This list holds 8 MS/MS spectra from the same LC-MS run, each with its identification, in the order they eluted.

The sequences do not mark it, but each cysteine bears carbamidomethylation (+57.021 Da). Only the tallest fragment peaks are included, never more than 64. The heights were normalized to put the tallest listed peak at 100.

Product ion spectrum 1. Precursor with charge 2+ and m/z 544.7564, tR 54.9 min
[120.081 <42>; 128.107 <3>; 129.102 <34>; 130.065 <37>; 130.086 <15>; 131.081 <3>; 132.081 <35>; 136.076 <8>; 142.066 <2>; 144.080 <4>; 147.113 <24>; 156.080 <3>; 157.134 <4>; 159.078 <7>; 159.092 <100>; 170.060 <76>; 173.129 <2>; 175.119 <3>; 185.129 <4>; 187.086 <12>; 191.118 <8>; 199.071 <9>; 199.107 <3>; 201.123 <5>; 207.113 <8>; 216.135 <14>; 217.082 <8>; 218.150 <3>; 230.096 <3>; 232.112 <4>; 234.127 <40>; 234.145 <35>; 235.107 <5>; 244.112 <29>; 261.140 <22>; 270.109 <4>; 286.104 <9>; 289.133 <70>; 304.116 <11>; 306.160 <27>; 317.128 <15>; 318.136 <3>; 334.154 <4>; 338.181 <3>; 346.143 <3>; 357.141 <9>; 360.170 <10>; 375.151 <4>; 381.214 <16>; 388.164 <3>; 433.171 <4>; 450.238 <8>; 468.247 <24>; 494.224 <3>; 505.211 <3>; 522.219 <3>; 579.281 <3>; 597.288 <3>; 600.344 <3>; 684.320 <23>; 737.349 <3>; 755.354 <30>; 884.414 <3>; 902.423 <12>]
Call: WFASESFSK
How sure: 0.99
Error: +0.7 ppm | Bond coverage: 8 of 8
Ions assigned:
ion	m/z
y(1) +K	147.113
y(2) +S	234.145
y(3) +F	381.214
y(4) +S	468.247
y(5) +E	597.288
y(6) +S	684.320
y(7) +A	755.354
y(8) +F	902.423
b(2) +WF	334.154
y(1)-H2O	129.102
y(1)-NH3	130.086
y(2)-H2O	216.135
y(4)-H2O	450.238
y(5)-H2O	579.281
y(7)-H2O	737.349
y(8)-H2O	884.414
a(2)	306.160
internal AS-CO	131.081
internal AS	159.078
internal SE-H2O	199.071
internal SF-CO	207.113
internal SE	217.082
internal SF	235.107
internal SES-H2O	286.104
internal SES	304.116
internal ASES	375.151
F immonium	120.081
W immonium	159.092

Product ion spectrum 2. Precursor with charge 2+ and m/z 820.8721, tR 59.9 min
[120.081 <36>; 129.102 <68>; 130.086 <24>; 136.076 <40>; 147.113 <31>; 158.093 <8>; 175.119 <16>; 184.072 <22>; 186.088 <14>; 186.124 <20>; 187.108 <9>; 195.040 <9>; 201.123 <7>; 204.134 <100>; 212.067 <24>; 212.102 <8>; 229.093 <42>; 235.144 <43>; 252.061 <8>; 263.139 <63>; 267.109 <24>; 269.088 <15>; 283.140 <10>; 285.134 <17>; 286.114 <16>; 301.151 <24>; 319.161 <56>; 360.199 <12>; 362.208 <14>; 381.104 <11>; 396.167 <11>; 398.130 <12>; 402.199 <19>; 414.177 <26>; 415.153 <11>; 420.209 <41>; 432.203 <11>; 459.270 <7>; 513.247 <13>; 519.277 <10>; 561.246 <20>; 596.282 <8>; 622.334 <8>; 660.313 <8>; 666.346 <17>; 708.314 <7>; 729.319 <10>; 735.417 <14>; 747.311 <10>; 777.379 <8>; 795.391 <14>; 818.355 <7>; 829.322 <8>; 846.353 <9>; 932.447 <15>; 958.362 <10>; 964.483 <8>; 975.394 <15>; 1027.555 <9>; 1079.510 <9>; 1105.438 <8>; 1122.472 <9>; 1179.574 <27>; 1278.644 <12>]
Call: NNGEFFHEFVTDGK
How sure: 0.99
Error: +1.8 ppm | Bond coverage: 12 of 13
Ions assigned:
ion	m/z
y(1) +K	147.113
y(2) +G	204.134
y(3) +D	319.161
y(4) +T	420.209
y(5) +V	519.277
y(6) +F	666.346
y(7) +E	795.391
y(8) +H	932.447
y(9) +F	1079.510
b(2) +NN	229.093
b(3) +G	286.114
b(4) +E	415.153
b(7) +FFH	846.353
b(8) +E	975.394
b(9) +F	1122.472
y(1)-H2O	129.102
y(1)-NH3	130.086
y(2)-H2O	186.124
y(2)-NH3	187.108
y(3)-H2O	301.151
y(4)-H2O	402.199
y(7)-H2O	777.379
b(2)-NH3	212.067
b(3)-NH3	269.088
b(4)-NH3	398.130
b(7)-NH3	829.322
b(8)-NH3	958.362
b(9)-NH3	1105.438
a(7)	818.355
internal VT	201.123
internal HE	267.109
internal FH	285.134
internal FHE-H2O	396.167
internal FHE	414.177
internal FFH	432.203
internal HEFV	513.247
internal EFFH	561.246
F immonium	120.081

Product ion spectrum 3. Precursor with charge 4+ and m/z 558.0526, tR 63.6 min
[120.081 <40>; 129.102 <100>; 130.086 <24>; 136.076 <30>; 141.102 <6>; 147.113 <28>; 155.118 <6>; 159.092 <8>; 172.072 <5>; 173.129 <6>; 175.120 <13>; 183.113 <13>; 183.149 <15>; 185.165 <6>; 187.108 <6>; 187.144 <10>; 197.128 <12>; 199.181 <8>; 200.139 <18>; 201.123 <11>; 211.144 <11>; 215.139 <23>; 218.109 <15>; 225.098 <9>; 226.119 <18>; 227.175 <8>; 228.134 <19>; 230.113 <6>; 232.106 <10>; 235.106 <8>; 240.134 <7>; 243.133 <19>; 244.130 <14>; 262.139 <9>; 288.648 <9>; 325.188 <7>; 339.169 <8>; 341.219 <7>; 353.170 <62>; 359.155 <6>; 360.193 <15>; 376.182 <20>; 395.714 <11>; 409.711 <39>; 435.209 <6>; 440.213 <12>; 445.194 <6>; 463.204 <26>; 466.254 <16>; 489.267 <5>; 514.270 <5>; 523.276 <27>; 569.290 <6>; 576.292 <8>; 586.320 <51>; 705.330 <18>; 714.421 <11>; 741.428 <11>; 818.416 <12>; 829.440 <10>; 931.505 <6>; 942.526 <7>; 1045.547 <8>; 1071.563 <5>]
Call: HSTHLEILNIEIDKPINDK
How sure: 0.99
Error: +0.5 ppm | Bond coverage: 16 of 18
Ions assigned:
ion	m/z
y(1) +K	147.113
y(2) +D	262.139
y(3) +N	376.182
y(4) +I	489.267
y(5) +P	586.320
y(6) +K	714.421
y(7) +D	829.440
y(8) +I	942.526
y(9) +E	1071.563
b(2) +HS	225.098
b(4) +TH	463.204
b(4)²⁺	232.106
b(5) +L	576.292
b(5)²⁺	288.648
b(6) +E	705.330
b(6)²⁺	353.170
b(7) +I	818.416
b(7)²⁺	409.711
b(8) +L	931.505
b(8)²⁺	466.254
b(9) +N	1045.547
b(9)²⁺	523.276
y(1)-H2O	129.102
y(1)-NH3	130.086
y(2)-H2O	244.130
y(3)-NH3	359.155
y(5)-NH3	569.290
b(4)-H2O	445.194
b(9)-H2O²⁺	514.270
a(4)	435.209
internal PI-CO	183.149
internal IL-CO	199.181
internal LN-CO	200.139
internal PI	211.144
internal LE-CO	215.139
internal IL	227.175
internal LN	228.134
internal LE	243.133
internal PIN	325.188
internal ILN	341.219
internal PIND	440.213

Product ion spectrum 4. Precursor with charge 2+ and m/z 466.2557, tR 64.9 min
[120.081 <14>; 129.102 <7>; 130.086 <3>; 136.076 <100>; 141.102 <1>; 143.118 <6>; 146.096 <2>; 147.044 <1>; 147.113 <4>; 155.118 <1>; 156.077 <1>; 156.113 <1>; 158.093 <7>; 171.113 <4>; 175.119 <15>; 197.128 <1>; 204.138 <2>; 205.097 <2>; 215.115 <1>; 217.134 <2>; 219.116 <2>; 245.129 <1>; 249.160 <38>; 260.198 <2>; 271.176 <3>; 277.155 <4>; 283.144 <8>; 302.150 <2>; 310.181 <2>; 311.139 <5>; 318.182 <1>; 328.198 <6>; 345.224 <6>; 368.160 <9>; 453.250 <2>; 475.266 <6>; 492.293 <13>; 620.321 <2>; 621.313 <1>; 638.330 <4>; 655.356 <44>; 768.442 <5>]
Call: YIYFGIR
How sure: 0.99
Error: +0.5 ppm | Bond coverage: 5 of 6
Ions assigned:
ion	m/z
y(1) +R	175.119
y(3) +GI	345.224
y(4) +F	492.293
y(5) +Y	655.356
y(6) +I	768.442
b(2) +YI	277.155
y(1)-NH3	158.093
y(2)-NH3	271.176
y(3)-NH3	328.198
y(4)-NH3	475.266
y(5)-NH3	638.330
a(2)	249.160
internal GI-CO	143.118
internal GI	171.113
internal FG	205.097
internal YF-CO	283.144
internal YF	311.139
internal FGI	318.182
internal YFG	368.160
F immonium	120.081
Y immonium	136.076

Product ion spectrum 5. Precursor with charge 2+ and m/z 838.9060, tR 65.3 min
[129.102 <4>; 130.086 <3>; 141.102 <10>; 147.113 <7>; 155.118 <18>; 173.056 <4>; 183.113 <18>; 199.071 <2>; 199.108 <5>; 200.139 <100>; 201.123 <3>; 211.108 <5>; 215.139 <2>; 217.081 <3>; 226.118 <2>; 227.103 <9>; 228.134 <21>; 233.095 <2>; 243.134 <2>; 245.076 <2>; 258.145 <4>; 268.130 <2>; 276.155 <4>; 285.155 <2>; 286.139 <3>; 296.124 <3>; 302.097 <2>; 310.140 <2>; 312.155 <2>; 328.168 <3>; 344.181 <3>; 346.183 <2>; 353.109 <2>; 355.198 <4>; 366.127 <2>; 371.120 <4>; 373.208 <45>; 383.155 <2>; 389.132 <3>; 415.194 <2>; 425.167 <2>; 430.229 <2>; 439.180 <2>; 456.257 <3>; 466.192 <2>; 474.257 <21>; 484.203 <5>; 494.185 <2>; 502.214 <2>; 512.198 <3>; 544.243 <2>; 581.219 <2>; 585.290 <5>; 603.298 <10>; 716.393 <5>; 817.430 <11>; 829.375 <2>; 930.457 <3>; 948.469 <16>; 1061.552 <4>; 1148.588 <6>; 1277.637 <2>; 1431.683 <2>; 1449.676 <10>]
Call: NIGDESIMTIETPEK
How sure: 0.99
Error: -0.0 ppm | Bond coverage: 12 of 14
Ions assigned:
ion	m/z
y(1) +K	147.113
y(2) +E	276.155
y(3) +P	373.208
y(4) +T	474.257
y(5) +E	603.298
y(7) +TI	817.430
y(8) +M	948.469
y(9) +I	1061.552
y(10) +S	1148.588
y(11) +E	1277.637
y(13) +GD	1449.676
b(2) +NI	228.134
b(3) +G	285.155
y(1)-H2O	129.102
y(1)-NH3	130.086
y(2)-H2O	258.145
y(3)-H2O	355.198
y(5)-H2O	585.290
y(8)-H2O	930.457
b(2)-NH3	211.108
b(3)-NH3	268.130
b(4)-NH3	383.155
b(5)-NH3	512.198
a(2)	200.139
internal GD	173.056
internal SI-H2O	183.113
internal ES-H2O	199.071
internal TP	199.108
internal SI	201.123
internal TI	215.139
internal ES	217.081
internal PE	227.103
internal MT	233.095
internal IE	243.134
internal DE	245.076
internal IGD	286.139
internal GDE	302.097
internal TIE	344.181
internal GDES	389.132

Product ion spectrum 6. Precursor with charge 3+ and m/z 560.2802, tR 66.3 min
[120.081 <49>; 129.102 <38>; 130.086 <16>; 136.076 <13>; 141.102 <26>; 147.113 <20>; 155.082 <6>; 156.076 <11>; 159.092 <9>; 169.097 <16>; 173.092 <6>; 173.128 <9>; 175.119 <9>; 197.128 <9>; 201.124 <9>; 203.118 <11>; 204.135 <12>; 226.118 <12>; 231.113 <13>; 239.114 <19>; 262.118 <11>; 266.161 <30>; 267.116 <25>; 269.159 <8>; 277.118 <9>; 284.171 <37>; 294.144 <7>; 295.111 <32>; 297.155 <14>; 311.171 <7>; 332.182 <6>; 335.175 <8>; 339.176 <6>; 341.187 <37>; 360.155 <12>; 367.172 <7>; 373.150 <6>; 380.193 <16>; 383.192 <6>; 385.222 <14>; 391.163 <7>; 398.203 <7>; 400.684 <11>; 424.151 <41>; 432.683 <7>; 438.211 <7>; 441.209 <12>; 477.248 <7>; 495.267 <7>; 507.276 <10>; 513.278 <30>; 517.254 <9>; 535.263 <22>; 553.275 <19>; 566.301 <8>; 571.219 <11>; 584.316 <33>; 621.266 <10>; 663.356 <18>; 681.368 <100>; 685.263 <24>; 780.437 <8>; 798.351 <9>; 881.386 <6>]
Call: M[+15.9949]FEFNLTVPAGATHK
How sure: 0.99
Error: +0.2 ppm | Bond coverage: 12 of 14
Ions assigned:
ion	m/z
y(1) +K	147.113
y(2) +H	284.171
y(3) +T	385.222
y(5) +GA	513.278
y(6) +A	584.316
y(7) +P	681.368
y(7)²⁺	341.187
y(8) +V	780.437
b(2) +M[+15.9949]F	295.111
b(3) +E	424.151
b(4) +F	571.219
b(5) +N	685.263
b(6) +L	798.351
y(1)-H2O	129.102
y(1)-NH3	130.086
y(2)-H2O	266.161
y(5)-H2O	495.267
y(6)-H2O	566.301
y(7)-H2O	663.356
y(7)-H2O²⁺	332.182
b(2)-CH4SO	231.113
b(3)-CH4SO	360.155
b(5)-CH4SO	621.266
b(7)-H2O	881.386
a(2)	267.116
internal PA-CO	141.102
internal AT-H2O	155.082
internal PA	169.097
internal AT	173.092
internal TV-CO	173.128
internal VP	197.128
internal TV	201.124
internal PAG	226.118
internal TH	239.114
internal FN	262.118
internal FE	277.118
internal PAGA	297.155
internal GATH	367.172
internal EFN-H2O	373.150
internal EFN	391.163
internal PAGAT	398.203
internal PAGATH	535.263
F immonium	120.081

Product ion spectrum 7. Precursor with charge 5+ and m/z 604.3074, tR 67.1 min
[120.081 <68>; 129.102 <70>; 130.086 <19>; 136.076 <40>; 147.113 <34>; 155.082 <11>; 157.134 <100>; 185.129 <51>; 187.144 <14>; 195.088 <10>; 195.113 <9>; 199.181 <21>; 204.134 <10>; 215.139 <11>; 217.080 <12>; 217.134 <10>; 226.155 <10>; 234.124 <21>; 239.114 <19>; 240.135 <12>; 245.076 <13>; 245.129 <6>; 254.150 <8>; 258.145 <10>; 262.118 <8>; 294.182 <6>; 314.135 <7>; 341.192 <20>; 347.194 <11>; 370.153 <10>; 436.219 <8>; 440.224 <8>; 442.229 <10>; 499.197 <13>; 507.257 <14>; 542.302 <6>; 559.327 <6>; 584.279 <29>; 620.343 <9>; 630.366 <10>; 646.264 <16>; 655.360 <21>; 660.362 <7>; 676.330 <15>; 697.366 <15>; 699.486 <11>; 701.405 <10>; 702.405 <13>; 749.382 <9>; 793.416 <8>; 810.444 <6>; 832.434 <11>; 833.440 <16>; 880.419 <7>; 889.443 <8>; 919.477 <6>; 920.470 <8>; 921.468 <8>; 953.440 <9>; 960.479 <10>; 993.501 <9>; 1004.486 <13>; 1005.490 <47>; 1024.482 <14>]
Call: KPSEYAPFKGNM[+15.9949]DVEKLEQLINEHGK
How sure: 0.90
Error: +1.4 ppm | Bond coverage: 9 of 25
Ions assigned:
ion	m/z
y(1) +K	147.113
y(2) +G	204.134
y(3) +H	341.192
y(5) +NE	584.279
y(6) +I	697.366
y(7) +L	810.444
b(2) +KP	226.155
b(4) +SE	442.229
b(6) +YA	676.330
y(1)-H2O	129.102
y(1)-NH3	130.086
y(7)-NH3	793.416
internal PSE	314.135
F immonium	120.081
Y immonium	136.076

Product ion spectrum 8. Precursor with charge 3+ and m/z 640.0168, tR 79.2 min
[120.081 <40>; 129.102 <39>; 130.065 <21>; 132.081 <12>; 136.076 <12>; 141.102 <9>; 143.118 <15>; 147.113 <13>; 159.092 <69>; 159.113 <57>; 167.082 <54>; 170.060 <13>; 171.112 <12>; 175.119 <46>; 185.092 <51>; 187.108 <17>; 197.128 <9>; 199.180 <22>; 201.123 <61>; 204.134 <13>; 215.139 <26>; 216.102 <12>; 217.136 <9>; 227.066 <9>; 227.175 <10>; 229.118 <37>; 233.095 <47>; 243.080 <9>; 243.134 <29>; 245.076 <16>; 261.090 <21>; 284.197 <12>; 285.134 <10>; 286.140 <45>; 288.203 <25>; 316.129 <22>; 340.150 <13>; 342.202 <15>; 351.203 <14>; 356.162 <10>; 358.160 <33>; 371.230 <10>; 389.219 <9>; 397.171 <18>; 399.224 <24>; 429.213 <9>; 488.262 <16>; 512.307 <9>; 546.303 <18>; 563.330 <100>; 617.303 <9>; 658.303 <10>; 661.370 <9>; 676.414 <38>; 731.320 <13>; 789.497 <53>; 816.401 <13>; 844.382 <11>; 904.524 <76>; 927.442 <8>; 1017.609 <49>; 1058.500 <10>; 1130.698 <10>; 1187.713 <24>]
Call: EMLEDLGLIDLLPYKR
How sure: 0.99
Error: +0.2 ppm | Bond coverage: 9 of 15
Ions assigned:
ion	m/z
y(1) +R	175.119
y(4) +PYK	563.330
y(5) +L	676.414
y(6) +L	789.497
y(7) +D	904.524
y(8) +I	1017.609
y(9) +L	1130.698
y(10) +G	1187.713
b(2) +EM	261.090
y(4)-NH3	546.303
b(2)-H2O	243.080
b(3)-H2O	356.162
a(2)	233.095
internal LGL	284.197
internal DLG	286.140
internal LED-H2O	340.150
internal LID	342.202
internal LED	358.160
internal PYK	389.219
internal DLGL	399.224
Y immonium	136.076
Another precursor seems to contribute: SVDGKEDLIWELLNQAQEHFGK (4+, m/z 639.82): y(1) 147.113, b(2) 187.108, y(2) 204.134, y(3) 351.203, y(4) 488.262, y(5) 617.303, b(7) 731.320, y(7) 816.401, y(9) 1058.500

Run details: The sample analysed here came from Treponema denticola ATCC 35405. Label-free proteomics of Treponema denticola outer membrane vesicles and cellular fractions to localise outer membrane proteins and lipoproteins. Whole cell samples are compared with other fractions across replicates. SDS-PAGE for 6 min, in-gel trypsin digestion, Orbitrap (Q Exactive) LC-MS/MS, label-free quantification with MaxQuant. For digestion, trypsin was used. The peptides were measured on Q Exactive.